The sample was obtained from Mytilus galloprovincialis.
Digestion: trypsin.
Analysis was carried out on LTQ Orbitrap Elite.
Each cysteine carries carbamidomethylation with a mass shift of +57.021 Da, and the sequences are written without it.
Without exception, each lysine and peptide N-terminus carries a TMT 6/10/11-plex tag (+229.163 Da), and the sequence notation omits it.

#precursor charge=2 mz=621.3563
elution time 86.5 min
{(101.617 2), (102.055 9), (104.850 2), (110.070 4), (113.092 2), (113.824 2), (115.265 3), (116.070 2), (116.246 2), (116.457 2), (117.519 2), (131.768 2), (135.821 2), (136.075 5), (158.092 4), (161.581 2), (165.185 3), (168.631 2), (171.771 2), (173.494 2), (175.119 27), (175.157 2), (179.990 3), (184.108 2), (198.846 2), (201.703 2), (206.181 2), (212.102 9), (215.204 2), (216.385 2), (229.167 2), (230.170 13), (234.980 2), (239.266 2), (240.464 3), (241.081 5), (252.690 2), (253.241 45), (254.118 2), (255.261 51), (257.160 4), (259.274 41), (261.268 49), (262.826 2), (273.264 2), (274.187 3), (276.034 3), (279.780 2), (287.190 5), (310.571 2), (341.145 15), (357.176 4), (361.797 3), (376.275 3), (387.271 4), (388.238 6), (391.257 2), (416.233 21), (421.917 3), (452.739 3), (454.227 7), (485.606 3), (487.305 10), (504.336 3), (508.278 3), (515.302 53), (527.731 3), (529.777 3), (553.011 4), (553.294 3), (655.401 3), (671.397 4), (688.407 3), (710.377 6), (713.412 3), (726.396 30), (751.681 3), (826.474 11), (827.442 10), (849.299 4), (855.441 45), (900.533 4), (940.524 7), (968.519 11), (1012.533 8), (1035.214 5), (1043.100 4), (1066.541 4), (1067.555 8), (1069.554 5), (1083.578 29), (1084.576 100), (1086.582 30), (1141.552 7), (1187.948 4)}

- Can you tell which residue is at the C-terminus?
  Arginine, symbol R.

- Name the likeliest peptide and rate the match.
  1) GEVPNELVR [0.99]

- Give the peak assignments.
  515.302 is b3, 855.441 is b6, 726.396 is b5, 175.119 is y1, 416.233 is b2, 341.145 is int(PNE), 230.170 is whole tag, 968.519 is b7, 826.474 is y7, 827.442 is a6, 487.305 is a3, 102.055 is E immonium, 454.227 is int(PNEL), 940.524 is a7, 710.377 is y6-17, 388.238 is a2, 287.190 is b1, 357.176 is int(NEL), 257.160 is y2-17, 158.092 is y1-17, 387.271 is y3, 274.187 is y2, 553.294 is int(PNELV)

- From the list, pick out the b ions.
  b1, b2, b3, b5, b6 and b7.